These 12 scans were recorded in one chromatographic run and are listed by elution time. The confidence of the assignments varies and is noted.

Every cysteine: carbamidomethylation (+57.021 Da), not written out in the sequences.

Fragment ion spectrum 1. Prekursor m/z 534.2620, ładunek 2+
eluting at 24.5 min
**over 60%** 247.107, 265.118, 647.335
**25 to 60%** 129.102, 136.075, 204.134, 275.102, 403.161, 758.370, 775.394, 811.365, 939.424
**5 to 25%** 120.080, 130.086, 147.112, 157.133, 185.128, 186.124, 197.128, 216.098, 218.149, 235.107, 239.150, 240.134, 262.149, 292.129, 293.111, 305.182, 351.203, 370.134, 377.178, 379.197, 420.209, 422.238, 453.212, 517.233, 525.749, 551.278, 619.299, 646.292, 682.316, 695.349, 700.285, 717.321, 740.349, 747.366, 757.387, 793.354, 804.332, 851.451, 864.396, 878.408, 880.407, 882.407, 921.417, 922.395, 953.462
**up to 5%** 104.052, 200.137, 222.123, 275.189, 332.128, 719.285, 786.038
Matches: {"KQEMEAFGK": 0.99}
Calculated mass: 1066.5117 Da
Residues whose order the peaks leave open: none
Marked peaks:
104.052  immonium M
120.080  immonium F
129.102  y1-H2O
130.086  y1-NH3
147.112  y1
186.124  y2-H2O
204.134  y2
239.150  b2-H2O
240.134  b2-NH3
332.128  internal MEA
351.203  y3
422.238  y4
525.749  precursor-NH3^2
551.278  y5
646.292  b5
682.316  y6
700.285  b6-NH3
717.321  b6
793.354  y7-H2O
811.365  y7
864.396  b7
921.417  b8
922.395  y8-NH3
939.424  y8
Another precursor seems to contribute: EYQLNDSAK [z=2] - y2 218.149, b2 293.111, y3 305.182, y4 420.209, y6 647.335, y7 775.394

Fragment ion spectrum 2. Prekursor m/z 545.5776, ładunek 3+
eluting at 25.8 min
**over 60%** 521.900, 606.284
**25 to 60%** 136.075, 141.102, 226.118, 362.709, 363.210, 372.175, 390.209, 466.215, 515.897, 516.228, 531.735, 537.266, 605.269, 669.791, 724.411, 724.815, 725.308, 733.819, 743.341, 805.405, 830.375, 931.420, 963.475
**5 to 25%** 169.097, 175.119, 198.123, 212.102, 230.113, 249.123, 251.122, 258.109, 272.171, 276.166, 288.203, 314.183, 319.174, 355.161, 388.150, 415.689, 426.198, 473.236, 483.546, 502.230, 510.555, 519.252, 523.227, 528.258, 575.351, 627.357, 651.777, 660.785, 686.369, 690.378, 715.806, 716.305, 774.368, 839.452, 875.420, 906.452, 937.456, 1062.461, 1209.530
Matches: {"APQEFMTSHSEAGSR": 0.99}
Calculated mass: 1633.7155 Da
Residues whose order the peaks leave open: G13-S14
Marked peaks:
141.102  a2
169.097  b2
175.119  y1
198.123  internal PQ-CO
226.118  internal PQ
230.113  internal QE-CO
251.122  y5-H2O^2
258.109  internal QE
319.174  y3
355.161  internal PQE
372.175  y7^2
390.209  y4
415.689  y8^2
426.198  b4
466.215  y9^2
502.230  y5-NH3
519.252  y5
521.900  y14^3
523.227  y10-NH3^2
531.735  y10^2
605.269  y11^2
606.284  y6
660.785  y12-H2O^2
669.791  y12^2
724.815  y13-H2O^2
725.308  y13-NH3^2
733.819  y13^2
743.341  y7
830.375  y8
931.420  y9
1062.461  y10
1209.530  y11

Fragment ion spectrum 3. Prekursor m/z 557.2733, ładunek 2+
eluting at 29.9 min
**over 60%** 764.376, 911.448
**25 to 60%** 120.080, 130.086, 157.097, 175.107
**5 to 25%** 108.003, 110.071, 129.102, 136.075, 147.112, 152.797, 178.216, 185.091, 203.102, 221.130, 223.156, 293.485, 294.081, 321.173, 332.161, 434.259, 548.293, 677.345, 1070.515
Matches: {"TTFSENLSSK": 0.99}
Calculated mass: 1112.5350 Da
Residues whose order the peaks leave open: E5-N6
Marked peaks:
120.080  immonium F
129.102  y1-H2O
130.086  y1-NH3
147.112  y1
175.107  a2
185.091  b2-H2O
203.102  b2
321.173  y3
332.161  b3-H2O
434.259  y4
677.345  y6
764.376  y7
911.448  y8

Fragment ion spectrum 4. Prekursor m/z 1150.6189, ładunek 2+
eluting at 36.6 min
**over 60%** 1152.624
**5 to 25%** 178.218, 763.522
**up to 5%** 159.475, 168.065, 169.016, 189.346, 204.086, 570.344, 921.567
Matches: {"RSPAWRGLSHRPLSSEPPAAK": 0.60}
Marked peaks:
1152.624  y11

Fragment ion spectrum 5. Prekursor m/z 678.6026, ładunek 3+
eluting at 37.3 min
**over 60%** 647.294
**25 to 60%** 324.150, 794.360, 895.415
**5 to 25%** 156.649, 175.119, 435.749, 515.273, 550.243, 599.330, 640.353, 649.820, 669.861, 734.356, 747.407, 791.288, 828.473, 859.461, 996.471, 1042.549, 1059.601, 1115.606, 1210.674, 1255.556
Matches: {"TCADVDECSTTFPCSQR": 0.90}
Calculated mass: 2032.7925 Da
Residues whose order the peaks leave open: T1-E7, C8-S9, C14-Q16
Marked peaks:
175.119  y1
324.150  y5^2
550.243  y4
647.294  y5
791.288  b7
794.360  y6
895.415  y7
996.471  y8

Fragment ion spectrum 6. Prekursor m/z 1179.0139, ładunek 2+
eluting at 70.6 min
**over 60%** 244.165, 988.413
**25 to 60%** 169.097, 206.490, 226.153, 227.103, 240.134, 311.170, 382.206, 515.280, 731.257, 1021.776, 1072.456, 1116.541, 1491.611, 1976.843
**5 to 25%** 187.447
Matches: {"AAAPAPEEEMDECEQALAAEPK": 0.90}
Calculated mass: 2356.0199 Da
Residues whose order the peaks leave open: P6-L17, A18-E20, P21-K22
Marked peaks:
169.097  internal AP
226.153  y2-H2O
227.103  internal PE
240.134  internal AAP
244.165  y2
311.170  b4
382.206  b5
515.280  y5
731.257  internal PEEEMD
988.413  y17^2
1072.456  y19^2

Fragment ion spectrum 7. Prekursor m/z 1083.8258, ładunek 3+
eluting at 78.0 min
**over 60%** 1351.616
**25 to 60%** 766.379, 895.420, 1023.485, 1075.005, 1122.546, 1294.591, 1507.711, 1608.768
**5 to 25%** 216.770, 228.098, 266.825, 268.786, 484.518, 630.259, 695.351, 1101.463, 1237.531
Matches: {"SASACSTPTHTPQDSLTGVGGDVQEAFAQSSR": 0.90}
Calculated mass: 3248.4640 Da
Residues whose order the peaks leave open: S1-T11, P12-L16, G18-V19, G21-D22, F27-R32
Marked peaks:
228.098  b3-H2O
695.351  y6
766.379  y7
895.420  y8
1023.485  y9
1075.005  y21^2
1101.463  b11
1122.546  y10
1294.591  y12
1351.616  y13
1507.711  y15
1608.768  y16

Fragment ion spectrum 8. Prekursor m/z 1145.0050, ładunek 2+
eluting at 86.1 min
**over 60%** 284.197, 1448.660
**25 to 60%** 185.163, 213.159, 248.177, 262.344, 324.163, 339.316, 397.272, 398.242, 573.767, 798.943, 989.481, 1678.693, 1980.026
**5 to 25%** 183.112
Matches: {"SVHSFDYDWYNVSDQADLK": 0.60}
Marked peaks:
324.163  b3
989.481  y9

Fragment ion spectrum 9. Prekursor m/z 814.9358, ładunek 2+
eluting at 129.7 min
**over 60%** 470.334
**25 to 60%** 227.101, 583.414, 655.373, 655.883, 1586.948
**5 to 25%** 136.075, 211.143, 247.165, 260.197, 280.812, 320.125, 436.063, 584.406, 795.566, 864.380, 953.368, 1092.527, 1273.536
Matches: {"FGDPECQVILPLLK": 0.90}
Calculated mass: 1627.8644 Da
Residues whose order the peaks leave open: F1-D3, P4-Q7, V8-I9, P11-L12, L13-K14
Marked peaks:
211.143  internal LP
227.101  internal PE
260.197  y2
320.125  b3
470.334  y4
583.414  y5
655.373  y11^2
795.566  y7

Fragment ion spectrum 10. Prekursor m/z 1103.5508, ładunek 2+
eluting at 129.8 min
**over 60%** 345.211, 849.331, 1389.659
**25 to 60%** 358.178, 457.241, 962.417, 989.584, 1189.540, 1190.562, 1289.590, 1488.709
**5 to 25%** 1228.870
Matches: {"ALGFTDIVTVQVLPQCECR": 0.90}
Calculated mass: 2205.0922 Da
Residues whose order the peaks leave open: A1-I7, T9-V10, Q11-V12, P14-R19
Marked peaks:
849.331  y6
962.417  y7
1189.540  y9
1389.659  y11
1488.709  y12

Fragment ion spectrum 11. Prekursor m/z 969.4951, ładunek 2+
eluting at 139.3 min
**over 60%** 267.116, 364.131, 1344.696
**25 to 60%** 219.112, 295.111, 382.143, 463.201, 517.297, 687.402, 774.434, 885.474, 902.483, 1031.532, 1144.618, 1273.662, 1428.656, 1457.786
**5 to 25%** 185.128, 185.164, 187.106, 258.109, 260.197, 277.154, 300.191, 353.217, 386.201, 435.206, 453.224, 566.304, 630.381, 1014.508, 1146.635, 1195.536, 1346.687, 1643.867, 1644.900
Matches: {"YMSVIAELEQSGLGAELK": 0.99}
Calculated mass: 1936.9816 Da
Residues whose order the peaks leave open: Y1-M2, E9-Q10, G14-E16, L17-K18
Marked peaks:
185.128  internal IA
187.106  internal SV
258.109  internal EQ
260.197  y2
267.116  a2
295.111  b2
300.191  internal SVI
364.131  b3-H2O
382.143  b3
386.201  internal QSGL
463.201  b4-H2O
517.297  y5
630.381  y6
687.402  y7
774.434  y8
885.474  y9-NH3
1014.508  y10-NH3
1031.532  y10
1144.618  y11
1273.662  y12
1344.696  y13
1457.786  y14
1643.867  y16

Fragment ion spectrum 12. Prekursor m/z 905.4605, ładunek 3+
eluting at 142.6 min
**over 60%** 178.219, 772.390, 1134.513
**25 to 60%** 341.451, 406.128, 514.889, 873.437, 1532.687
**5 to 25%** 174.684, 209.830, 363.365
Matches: {"M(ox)EELLLAPALLEQLTCTPGSGELGR": 0.60}
Marked peaks:
406.128  b3
772.390  y8
873.437  y9
1134.513  y11

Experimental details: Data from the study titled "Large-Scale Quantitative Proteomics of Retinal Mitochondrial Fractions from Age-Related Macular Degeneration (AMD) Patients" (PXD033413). The origin of the sample is Homo sapiens. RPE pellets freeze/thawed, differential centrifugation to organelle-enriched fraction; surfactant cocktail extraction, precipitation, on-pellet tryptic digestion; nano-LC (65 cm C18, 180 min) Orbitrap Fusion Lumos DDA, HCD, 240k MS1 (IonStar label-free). The protein sample was treated with trypsin for digestion. The spectra were recorded on Orbitrap Fusion Lumos.